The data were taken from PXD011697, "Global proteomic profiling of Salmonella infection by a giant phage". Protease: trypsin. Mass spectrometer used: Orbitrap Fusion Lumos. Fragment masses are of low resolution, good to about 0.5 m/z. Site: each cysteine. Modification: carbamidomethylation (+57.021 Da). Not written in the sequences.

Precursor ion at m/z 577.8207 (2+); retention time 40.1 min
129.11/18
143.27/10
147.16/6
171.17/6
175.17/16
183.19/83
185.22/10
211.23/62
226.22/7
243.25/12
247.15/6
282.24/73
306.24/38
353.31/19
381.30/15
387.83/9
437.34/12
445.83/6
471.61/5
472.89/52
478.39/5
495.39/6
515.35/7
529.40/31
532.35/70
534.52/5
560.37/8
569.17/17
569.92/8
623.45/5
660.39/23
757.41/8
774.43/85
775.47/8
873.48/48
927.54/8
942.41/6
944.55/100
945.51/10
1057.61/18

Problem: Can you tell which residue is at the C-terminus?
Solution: Arginine, i.e. R.

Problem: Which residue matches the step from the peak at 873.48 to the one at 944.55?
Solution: The residue mass of alanine (A) is 71.04, which matches the gap of 71.07.

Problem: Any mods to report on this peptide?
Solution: No, there is none to report.

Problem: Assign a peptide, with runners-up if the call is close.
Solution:
#1 PLAVNKPEMR	confident

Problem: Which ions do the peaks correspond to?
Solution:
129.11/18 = ?
143.27/10 = ?
147.16/6 = ?
171.17/6 = ?
175.17/16 = y1
183.19/83 = a2
185.22/10 = ?
211.23/62 = b2
226.22/7 = ?
243.25/12 = ?
247.15/6 = ?
282.24/73 = b3
306.24/38 = y2
353.31/19 = a4
381.30/15 = b4
387.83/9 = y6^2
437.34/12 = y7^2
445.83/6 = ?
471.61/5 = ?
472.89/52 = y8^2
478.39/5 = b5-17
495.39/6 = b5
515.35/7 = y4-17
529.40/31 = y9^2
532.35/70 = y4
534.52/5 = ?
560.37/8 = ?
569.17/17 = precursor-18^2
569.92/8 = ?
623.45/5 = b6
660.39/23 = y5
757.41/8 = y6-17
774.43/85 = y6
775.47/8 = y6 13C
873.48/48 = y7
927.54/8 = y8-17
942.41/6 = ?
944.55/100 = y8
945.51/10 = y8 13C
1057.61/18 = y9

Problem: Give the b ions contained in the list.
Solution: b2, b3, b4, b5 and b6.

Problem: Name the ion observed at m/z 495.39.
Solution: m/z 495.39: b5, the first 5 residues (PLAVN), charge 1+.

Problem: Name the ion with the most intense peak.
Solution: The signal at m/z 944.55 is annotated y8: the last 8 residues (AVNKPEMR), charge 1+.

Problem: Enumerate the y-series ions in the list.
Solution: y1, y2, y4, y5, y6, y7, y8 and y9.